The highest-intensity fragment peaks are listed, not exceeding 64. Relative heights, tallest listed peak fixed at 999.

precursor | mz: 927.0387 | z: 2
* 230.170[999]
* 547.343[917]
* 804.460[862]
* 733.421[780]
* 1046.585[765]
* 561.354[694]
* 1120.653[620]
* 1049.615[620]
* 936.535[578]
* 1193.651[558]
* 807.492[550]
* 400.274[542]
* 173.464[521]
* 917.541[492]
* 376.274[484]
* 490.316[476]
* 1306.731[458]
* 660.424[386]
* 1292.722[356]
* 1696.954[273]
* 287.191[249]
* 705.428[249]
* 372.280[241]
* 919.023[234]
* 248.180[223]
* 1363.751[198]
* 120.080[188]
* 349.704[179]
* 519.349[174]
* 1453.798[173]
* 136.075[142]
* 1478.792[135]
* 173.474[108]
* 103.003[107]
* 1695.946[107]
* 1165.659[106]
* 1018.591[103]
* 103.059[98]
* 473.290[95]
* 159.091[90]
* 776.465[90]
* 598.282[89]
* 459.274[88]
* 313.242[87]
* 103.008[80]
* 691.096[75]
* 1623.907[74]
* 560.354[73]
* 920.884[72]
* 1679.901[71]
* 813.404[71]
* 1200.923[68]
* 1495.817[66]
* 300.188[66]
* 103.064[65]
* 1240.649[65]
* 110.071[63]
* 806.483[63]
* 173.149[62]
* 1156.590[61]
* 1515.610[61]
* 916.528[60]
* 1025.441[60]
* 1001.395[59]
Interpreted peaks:
| m/z | ion |
|---|---|
| 120.08 | Imm-F |
| 159.09 | Imm-W |
| 230.17 | whole tag |
| 287.19 | b1 |
| 372.28 | a2 |
| 376.27 | y1 |
| 400.27 | b2 |
| 473.29 | y2-NH3 |
| 490.32 | y2 |
| 519.35 | a3 |
| 547.34 | b3 |
| 561.35 | y3 |
| 660.42 | y4 |
| 705.43 | a4 |
| 733.42 | b4 |
| 776.47 | a5 |
| 804.46 | b5 |
| 807.49 | y5 |
| 917.54 | b6 |
| 936.54 | y6 |
| 1018.59 | a7 |
| 1046.59 | b7 |
| 1049.62 | y7 |
| 1120.65 | y8 |
| 1165.66 | a8 |
| 1193.65 | b8 |
| 1292.72 | b9 |
| 1306.73 | y9 |
| 1363.75 | b10 |
| 1453.80 | y10 |
Interpretation: (tmt)-GLFWALEFVANK(tmt)
Chance of being right: 0.99
PTMs: a TMT 6/10/11-plex tag on the N-terminus and a TMT 6/10/11-plex tag on K12
Formula: C85[13C]8H139N17[15N]2O20
Precursor mass error: -1.3 ppm
Cleavages seen: 11 of 11
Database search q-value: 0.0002
Protein: Aminotransferase-like protein (CTHT_0034100, G0S642)
Protein positions: 383-394
Species: Chaetomium thermophilum
Neutral mass: 1852.063 Da

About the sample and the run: In terms of species, the sample is from Thermochaetoides thermophila. Conditions of this sample: strain: CGMCC 3.17990; material: mycelium; medium: CCM medium; time: 3 days growth; temperature: 30, 50 and 55 °C mixed in one TMT set; fraction: 15. The digest was prepared with trypsin. Instrument and fragmentation method: Q Exactive Plus, HCD.